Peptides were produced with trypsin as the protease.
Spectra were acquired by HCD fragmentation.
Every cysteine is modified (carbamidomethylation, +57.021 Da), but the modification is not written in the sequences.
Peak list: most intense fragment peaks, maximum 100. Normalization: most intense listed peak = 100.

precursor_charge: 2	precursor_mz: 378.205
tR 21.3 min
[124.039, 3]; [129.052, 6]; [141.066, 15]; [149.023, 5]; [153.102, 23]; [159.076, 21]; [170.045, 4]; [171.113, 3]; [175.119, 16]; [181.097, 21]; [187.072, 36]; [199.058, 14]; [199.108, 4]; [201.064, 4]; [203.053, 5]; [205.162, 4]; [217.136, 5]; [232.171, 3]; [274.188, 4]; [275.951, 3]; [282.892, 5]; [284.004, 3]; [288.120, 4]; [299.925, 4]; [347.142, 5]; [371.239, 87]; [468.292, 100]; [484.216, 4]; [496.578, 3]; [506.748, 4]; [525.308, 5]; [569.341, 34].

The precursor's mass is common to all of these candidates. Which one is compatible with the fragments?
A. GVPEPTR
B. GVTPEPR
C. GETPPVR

The answer is GETPPVR, option C.

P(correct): 0.98
Explained peaks: 159.076 a2, 171.113 internal TP-CO, 175.119 y1, 181.097 internal TP-H2O, 187.072 b2, 199.108 internal TP, 274.188 y2, 288.120 b3, 371.239 y3, 468.292 y4, 569.341 y5